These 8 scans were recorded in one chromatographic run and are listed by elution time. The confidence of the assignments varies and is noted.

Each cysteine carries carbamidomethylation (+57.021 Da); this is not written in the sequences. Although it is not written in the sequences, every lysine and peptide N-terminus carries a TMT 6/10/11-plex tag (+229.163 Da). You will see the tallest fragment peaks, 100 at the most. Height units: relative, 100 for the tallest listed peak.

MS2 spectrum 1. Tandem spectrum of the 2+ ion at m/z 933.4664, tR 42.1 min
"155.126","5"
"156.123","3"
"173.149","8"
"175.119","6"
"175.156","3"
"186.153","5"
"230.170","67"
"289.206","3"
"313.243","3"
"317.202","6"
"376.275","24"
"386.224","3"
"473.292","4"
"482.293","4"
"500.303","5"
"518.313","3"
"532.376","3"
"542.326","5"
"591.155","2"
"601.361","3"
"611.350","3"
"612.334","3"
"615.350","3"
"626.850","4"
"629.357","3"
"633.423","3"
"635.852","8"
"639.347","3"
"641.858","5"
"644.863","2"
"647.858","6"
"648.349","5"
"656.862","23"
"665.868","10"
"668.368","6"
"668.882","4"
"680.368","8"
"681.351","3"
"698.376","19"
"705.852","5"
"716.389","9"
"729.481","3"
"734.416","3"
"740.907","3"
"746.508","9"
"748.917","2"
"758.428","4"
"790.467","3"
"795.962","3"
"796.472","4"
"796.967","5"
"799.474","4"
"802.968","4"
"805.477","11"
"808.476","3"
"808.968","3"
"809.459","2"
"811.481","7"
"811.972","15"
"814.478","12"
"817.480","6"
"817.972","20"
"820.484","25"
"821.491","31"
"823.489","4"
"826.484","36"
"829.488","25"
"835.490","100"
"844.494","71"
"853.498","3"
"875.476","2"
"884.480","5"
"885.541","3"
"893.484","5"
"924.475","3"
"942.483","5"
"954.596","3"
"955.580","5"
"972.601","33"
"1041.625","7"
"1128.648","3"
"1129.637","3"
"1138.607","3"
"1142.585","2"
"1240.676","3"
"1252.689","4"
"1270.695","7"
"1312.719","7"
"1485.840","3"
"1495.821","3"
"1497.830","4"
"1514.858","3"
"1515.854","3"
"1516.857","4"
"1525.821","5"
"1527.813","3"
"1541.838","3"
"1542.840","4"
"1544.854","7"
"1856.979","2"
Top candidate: SS[+79.9663]RSS[+79.9663]PELTRK
Confidence: 75%
Other candidates: S[+79.9663]SRSS[+79.9663]PELTRK (10%); other (15%)
Observed mass: 1864.918 Da
Labelled peaks, taking the likeliest candidate: y1 = 376.275, y2 = 532.376, y3 = 633.423, y4 = 746.508, y6 = 972.601, b1 = 317.202, y4-NH3 = 729.481, y6-H2O = 954.596, y6-NH3 = 955.580, y7-H3PO4 = 1041.625, y8-H3PO4 = 1128.648, b2-H3PO4 = 386.224, b3-H3PO4 = 542.326, b4-H3PO4 = 629.357, a1 = 289.206, precursor-H3PO4 2+ = 884.480, intact tag = 230.170

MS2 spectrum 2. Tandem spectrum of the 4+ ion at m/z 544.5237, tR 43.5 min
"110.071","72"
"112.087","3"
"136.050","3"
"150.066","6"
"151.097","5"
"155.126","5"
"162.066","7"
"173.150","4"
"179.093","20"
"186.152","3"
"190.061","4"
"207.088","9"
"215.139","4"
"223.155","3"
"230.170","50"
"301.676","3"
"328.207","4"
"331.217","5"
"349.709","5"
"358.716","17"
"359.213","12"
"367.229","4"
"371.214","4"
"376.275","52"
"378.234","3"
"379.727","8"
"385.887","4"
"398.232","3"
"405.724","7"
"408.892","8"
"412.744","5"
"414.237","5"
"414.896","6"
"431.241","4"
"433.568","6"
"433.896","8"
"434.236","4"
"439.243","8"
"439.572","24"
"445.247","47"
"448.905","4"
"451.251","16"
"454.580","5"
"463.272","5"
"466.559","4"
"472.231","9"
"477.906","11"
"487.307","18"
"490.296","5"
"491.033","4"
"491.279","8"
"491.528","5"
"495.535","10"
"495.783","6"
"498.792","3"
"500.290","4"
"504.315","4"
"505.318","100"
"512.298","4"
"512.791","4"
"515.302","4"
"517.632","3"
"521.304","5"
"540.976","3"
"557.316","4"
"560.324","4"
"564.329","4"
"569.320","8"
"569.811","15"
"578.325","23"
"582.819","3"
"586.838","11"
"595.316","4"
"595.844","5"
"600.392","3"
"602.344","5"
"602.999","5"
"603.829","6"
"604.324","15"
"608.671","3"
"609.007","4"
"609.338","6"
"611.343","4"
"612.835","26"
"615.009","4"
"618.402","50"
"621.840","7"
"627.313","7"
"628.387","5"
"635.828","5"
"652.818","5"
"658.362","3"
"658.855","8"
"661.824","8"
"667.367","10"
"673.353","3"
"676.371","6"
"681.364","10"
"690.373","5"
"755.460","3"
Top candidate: ESRRS[+79.9663]LTNS[+79.9663]HLEK
Confidence: 95%
Observed mass: 2174.066 Da
Labelled peaks: y1 = 376.275, y2 = 505.318, y3 = 618.402, y4 = 755.460, y4 2+ = 378.234, b1 = 359.213, b3 = 602.344, b3 2+ = 301.676, b4 2+ = 379.727, b8 2+ = 627.313, y2-H2O = 487.307, y3-H2O = 600.392, y5-H3PO4 2+ = 412.744, b4-NH3 2+ = 371.214, b5-H3PO4 2+ = 414.237, b7-H3PO4 2+ = 521.304, b8-H3PO4 2+ = 578.325, b9-H3PO4 2+ = 661.824, a1 = 331.217, imm. H = 110.071, imm. R-NH3 = 112.087, intact tag = 230.170

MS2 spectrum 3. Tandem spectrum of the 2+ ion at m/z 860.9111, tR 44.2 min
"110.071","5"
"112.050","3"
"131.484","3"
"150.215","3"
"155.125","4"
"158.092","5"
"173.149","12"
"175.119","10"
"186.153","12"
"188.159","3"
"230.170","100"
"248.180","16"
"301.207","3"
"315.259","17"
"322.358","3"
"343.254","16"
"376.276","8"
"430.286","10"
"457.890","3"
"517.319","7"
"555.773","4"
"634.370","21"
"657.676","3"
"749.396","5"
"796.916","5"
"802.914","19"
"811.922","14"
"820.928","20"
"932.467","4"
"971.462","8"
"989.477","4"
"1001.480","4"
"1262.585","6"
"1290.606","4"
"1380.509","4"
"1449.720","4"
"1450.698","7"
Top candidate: LSSSSS[+79.9663]NDSGNK
Confidence: 50%
Other candidates: LSSSS[+79.9663]SNDSGNK (25%); LSSS[+79.9663]SSNDSGNK (20%)
Observed mass: 1719.808 Da
Labelled peaks, taking the likeliest candidate: y1 = 376.276, y4 = 634.370, y5 = 749.396, b1 = 343.254, b2 = 430.286, b3 = 517.319, y7-H3PO4 = 932.467, b8-H3PO4 = 989.477, a1 = 315.259, precursor-H3PO4 2+ = 811.922, intact tag = 230.170

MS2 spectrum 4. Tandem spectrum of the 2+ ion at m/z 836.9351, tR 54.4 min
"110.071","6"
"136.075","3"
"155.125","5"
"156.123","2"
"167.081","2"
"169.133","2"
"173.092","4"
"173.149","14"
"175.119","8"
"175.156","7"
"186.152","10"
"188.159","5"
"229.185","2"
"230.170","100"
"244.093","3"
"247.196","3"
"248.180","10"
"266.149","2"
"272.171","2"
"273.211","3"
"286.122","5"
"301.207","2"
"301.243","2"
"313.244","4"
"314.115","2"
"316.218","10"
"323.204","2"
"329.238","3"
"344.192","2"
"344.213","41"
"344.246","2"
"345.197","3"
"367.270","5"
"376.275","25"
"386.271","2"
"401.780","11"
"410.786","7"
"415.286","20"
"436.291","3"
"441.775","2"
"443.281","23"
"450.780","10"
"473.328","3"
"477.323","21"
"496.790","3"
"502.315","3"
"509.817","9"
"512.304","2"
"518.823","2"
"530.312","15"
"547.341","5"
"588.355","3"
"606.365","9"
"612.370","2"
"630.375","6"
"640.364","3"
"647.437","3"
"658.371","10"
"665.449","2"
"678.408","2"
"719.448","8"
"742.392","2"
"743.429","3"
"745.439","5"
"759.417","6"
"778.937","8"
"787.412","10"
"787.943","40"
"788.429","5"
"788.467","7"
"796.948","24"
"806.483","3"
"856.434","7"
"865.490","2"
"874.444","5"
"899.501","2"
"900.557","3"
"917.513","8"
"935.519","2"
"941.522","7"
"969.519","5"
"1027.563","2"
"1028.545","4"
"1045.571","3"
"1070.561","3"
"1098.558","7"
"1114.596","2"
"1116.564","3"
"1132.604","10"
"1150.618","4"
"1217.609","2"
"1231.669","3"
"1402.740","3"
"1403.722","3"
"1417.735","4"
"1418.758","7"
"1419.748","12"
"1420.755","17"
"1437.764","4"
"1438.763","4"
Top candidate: NVSQES[+79.9663]LETK
Confidence: 99%
Observed mass: 1671.856 Da
Labelled peaks: y1 = 376.275, y2 = 477.323, y3 = 606.365, y4 = 719.448, b1 = 344.213, b2 = 443.281, b3 = 530.312, b4 = 658.371, b5 = 787.412, y3-H2O = 588.355, y5-H3PO4 = 788.467, y6-H3PO4 = 917.513, y7-H3PO4 = 1045.571, y8-H3PO4 = 1132.604, y9-H3PO4 = 1231.669, b3-H2O = 512.304, b4-H2O = 640.364, b6-H3PO4 = 856.434, b7-H3PO4 = 969.519, b8-H3PO4 = 1098.558, a1 = 316.218, a2 = 415.286, a3 = 502.315, a4 = 630.375, a5 = 759.417, precursor-H3PO4 2+ = 787.943, intact tag = 230.170

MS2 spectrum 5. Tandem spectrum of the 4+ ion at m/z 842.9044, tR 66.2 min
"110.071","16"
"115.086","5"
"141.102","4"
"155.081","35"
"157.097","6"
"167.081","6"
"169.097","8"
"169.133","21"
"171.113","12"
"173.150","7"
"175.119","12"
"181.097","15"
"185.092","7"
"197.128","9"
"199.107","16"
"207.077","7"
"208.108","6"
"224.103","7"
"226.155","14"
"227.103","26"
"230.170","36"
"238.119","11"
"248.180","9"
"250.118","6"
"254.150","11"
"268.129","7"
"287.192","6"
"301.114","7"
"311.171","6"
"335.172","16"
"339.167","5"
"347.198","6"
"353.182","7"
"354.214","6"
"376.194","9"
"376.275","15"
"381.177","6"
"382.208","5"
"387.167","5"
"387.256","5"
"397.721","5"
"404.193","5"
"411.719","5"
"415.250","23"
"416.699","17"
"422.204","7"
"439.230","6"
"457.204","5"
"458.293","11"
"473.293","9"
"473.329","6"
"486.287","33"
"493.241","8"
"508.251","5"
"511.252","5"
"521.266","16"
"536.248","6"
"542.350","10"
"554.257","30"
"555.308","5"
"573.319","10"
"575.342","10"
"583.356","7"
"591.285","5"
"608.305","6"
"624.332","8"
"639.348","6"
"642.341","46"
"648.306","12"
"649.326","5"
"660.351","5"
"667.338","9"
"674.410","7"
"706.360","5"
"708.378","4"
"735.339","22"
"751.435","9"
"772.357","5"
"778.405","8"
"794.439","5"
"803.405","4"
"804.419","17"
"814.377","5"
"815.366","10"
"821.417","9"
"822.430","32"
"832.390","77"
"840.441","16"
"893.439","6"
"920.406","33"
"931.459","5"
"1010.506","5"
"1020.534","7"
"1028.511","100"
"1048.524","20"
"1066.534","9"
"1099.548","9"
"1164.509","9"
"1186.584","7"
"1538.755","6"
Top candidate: GQASS[+79.9663]PTPEPGVGAGDLPGPTSAPVPSGSQSGGR
Confidence: 70%
Other candidates: GQASSPT[+79.9663]PEPGVGAGDLPGPTSAPVPSGSQSGGR (25%)
Observed mass: 3367.588 Da
Labelled peaks, taking the likeliest candidate: y1 = 175.119, y4 = 376.194, y6 = 591.285, y7 = 648.306, y8 = 735.339, y9 = 832.390, y9 2+ = 416.699, y10 = 931.459, y11 = 1028.511, y12 = 1099.548, y13 = 1186.584, y17 = 1538.755, b1 = 287.192, b2 = 415.250, b3 = 486.287, b4 = 573.319, b9 = 1164.509, y9-H2O = 814.377, y9-NH3 = 815.366, y11-H2O = 1010.506, b4-H2O = 555.308, b5-H3PO4 = 642.341, b7-H3PO4 = 840.441, b7-H2O = 920.406, b9-H3PO4 = 1066.534, a2 = 387.256, a3 = 458.293, int AP-CO = 141.102, int PG = 155.081, int GV = 157.097, int PS-H2O = 167.081, int AP = 169.097, int PV-CO = 169.133, int PT-CO = 171.113, int PT-H2O = 181.097, int PS = 185.092, int PV = 197.128, int PT = 199.107, int PE = 227.103, int PGV = 254.150, int GAGD = 301.114, int PGVG = 311.171, int PGPT = 353.182, int PEPG = 381.177, int PGVGA = 382.208, int PGVGAG = 439.230, int PSGSQ = 457.204, int PGPTSA = 511.252, intact tag = 230.170

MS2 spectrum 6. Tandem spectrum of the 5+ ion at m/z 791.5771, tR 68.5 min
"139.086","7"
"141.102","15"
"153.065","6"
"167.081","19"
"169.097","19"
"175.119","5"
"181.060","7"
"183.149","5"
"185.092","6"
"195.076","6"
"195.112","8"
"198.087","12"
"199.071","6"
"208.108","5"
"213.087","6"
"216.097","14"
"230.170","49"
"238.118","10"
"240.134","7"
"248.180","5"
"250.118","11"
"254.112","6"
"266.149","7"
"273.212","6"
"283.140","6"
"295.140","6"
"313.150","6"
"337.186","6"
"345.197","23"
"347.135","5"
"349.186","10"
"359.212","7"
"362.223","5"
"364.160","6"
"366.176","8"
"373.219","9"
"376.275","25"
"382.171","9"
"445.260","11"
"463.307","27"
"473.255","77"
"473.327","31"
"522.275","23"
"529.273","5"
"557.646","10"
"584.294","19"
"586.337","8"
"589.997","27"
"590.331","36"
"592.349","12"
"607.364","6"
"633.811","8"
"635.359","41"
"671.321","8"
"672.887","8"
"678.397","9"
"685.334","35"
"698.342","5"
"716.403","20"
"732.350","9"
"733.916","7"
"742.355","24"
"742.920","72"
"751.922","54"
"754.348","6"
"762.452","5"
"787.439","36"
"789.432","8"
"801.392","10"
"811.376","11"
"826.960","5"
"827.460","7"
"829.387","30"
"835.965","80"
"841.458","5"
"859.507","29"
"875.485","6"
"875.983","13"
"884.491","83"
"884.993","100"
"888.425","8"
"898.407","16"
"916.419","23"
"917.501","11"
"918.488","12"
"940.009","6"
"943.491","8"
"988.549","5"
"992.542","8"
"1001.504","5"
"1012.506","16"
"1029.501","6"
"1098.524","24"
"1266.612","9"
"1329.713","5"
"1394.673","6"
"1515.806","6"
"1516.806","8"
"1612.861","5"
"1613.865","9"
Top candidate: DQPDGSSLS[+79.9663]PAQS[+79.9663]PSQSQPPAASSLREPGLESK
Confidence: 65%
Other candidates: DQPDGSSLS[+79.9663]PAQSPS[+79.9663]QSQPPAASSLREPGLESK (15%); DQPDGSSLS[+79.9663]PAQSPSQS[+79.9663]QPPAASSLREPGLESK (15%)
Observed mass: 3952.849 Da
Labelled peaks, taking the likeliest candidate: y1 = 376.275, y2 = 463.307, y3 = 592.349, y5 = 762.452, y6 = 859.507, y7 = 988.549, y10 2+ = 672.887, y11 2+ = 716.403, y12 2+ = 751.922, y13 2+ = 787.439, y14 2+ = 835.965, y14 3+ = 557.646, y15 2+ = 884.491, y15 3+ = 589.997, b1 = 345.197, b2 = 473.255, b4 = 685.334, b5 = 742.355, b6 = 829.387, b7 = 916.419, b8 = 1029.501, y5-NH3 2+ = 373.219, y12-H2O 2+ = 742.920, y14-H2O 2+ = 826.960, y14-NH3 2+ = 827.460, y15-H2O 2+ = 875.485, y15-NH3 2+ = 875.983, y16-NH3 2+ = 940.009, b6-H2O = 811.376, b7-H2O = 898.407, b9-H3PO4 = 1098.524, b11-H3PO4 = 1266.612, b12-H3PO4 = 1394.673, a2 = 445.260, a6 = 801.392, a7 = 888.425, a8 = 1001.504, int PA-CO = 141.102, int PS-H2O = 167.081, int PA = 169.097, int PS = 185.092, int PP = 195.112, int SQ-H2O = 198.087, int PD = 213.087, int SQ = 216.097, int PAA = 240.134, int PPA = 266.149, int PSQ-H2O = 295.140, int PSQ = 313.150, int PPAA = 337.186, intact tag = 230.170, y15 3+ iso1 = 590.331, y15 2+ iso1 = 884.993

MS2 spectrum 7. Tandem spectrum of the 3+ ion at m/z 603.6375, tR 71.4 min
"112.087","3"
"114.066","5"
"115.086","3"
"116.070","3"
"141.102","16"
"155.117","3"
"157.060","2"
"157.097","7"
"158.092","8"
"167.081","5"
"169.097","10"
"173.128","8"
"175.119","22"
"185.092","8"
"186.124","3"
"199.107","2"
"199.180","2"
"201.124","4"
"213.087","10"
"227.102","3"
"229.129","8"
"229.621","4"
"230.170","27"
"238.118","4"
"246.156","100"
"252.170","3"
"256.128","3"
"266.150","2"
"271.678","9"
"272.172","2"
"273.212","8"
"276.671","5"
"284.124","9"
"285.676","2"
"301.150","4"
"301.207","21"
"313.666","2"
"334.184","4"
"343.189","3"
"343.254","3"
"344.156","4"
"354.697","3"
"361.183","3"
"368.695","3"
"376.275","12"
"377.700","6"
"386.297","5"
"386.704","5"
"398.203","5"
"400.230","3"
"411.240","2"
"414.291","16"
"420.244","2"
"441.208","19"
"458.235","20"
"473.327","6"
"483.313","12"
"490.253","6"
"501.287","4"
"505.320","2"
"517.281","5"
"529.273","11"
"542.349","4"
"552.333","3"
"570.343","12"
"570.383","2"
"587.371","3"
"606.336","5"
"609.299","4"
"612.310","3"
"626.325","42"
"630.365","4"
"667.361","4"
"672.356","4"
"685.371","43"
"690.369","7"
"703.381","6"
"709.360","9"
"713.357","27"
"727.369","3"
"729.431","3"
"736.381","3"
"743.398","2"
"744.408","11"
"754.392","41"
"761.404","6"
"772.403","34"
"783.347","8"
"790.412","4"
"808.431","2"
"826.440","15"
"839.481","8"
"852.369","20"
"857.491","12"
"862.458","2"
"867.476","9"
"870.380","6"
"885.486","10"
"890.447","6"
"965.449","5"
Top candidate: ALS[+79.9663]SDSILSPAPDAR
Confidence: 80%
Other candidates: ALSS[+79.9663]DSILSPAPDAR (20%)
Observed mass: 1807.891 Da
Labelled peaks, taking the likeliest candidate: y1 = 175.119, y2 = 246.156, y3 = 361.183, y4 = 458.235, y4 2+ = 229.621, y5 = 529.273, y6 = 626.325, y6 2+ = 313.666, y7 = 713.357, y8 = 826.440, b1 = 301.207, b2 = 414.291, b5 = 783.347, b6 = 870.380, y1-NH3 = 158.092, y2-NH3 = 229.129, y3-NH3 = 344.156, y4-NH3 = 441.208, y6-NH3 = 609.299, y8-H2O = 808.431, b3-H3PO4 = 483.313, b4-H3PO4 = 570.343, b5-H3PO4 = 685.371, b6-H3PO4 = 772.403, b6-H2O = 852.369, b7-H3PO4 = 885.486, b7-H2O = 965.449, a1 = 273.212, a2 = 386.297, int PA-CO = 141.102, int SP-CO = 157.097, int SP-H2O = 167.081, int PA = 169.097, int SI-CO = 173.128, int SP = 185.092, int SI = 201.124, int PD = 213.087, int SPA-H2O = 238.118, int SPA = 256.128, int PAP = 266.150, int APD = 284.124, imm. R-NH3 = 112.087, intact tag = 230.170

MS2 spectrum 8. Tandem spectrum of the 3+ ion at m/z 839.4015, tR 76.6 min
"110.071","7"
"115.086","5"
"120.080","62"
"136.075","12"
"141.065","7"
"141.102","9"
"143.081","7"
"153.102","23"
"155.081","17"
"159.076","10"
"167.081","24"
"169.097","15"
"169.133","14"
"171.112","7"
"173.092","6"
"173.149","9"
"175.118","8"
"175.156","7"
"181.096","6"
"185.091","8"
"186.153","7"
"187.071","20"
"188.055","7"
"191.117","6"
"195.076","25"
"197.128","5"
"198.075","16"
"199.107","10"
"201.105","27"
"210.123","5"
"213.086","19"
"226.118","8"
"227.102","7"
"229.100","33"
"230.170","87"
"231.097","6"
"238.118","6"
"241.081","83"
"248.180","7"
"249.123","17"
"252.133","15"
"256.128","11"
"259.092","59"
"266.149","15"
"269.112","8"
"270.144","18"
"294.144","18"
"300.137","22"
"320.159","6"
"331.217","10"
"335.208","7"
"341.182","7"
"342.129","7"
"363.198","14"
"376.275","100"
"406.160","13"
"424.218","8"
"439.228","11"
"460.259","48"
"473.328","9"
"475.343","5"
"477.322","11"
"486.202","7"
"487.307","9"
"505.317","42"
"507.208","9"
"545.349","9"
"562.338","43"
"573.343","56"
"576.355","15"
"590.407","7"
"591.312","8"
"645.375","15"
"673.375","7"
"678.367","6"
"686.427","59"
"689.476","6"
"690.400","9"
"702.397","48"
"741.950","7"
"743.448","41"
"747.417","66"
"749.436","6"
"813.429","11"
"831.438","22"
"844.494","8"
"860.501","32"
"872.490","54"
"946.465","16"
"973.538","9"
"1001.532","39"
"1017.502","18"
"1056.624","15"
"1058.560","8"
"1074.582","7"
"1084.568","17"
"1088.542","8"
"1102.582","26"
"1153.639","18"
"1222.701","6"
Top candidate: TELLGEETPMAADEGS[+79.9663]AEK
Confidence: 99%
Observed mass: 2515.183 Da
Labelled peaks: y1 = 376.275, y2 = 505.317, y3 = 576.355, b1 = 331.217, b2 = 460.259, b3 = 573.343, b4 = 686.427, b5 = 743.448, b6 = 872.490, b7 = 1001.532, b8 = 1102.582, y2-H2O = 487.307, y4-H3PO4 = 645.375, y5-H3PO4 = 702.397, y6-H3PO4 = 831.438, y7-H3PO4 = 946.465, y8-H3PO4 = 1017.502, y9-H3PO4 = 1088.542, b8-H2O = 1084.568, a3 = 545.349, a6 = 844.494, a7 = 973.538, a8 = 1074.582, int PMA = 300.137, int PMAAD = 486.202, intact tag = 230.170

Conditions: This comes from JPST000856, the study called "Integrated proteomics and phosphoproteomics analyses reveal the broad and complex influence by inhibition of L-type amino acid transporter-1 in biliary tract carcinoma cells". The sample is from Homo sapiens. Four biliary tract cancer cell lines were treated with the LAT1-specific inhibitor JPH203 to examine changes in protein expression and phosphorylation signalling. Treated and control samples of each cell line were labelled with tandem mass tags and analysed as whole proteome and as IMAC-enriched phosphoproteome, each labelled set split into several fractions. Experimental condition: strain: HuCCT1; material: biliary tract cancer cells; extract: IMAC phosphopeptide enrichment. Protease used: trypsin. Spectrometer: Q Exactive.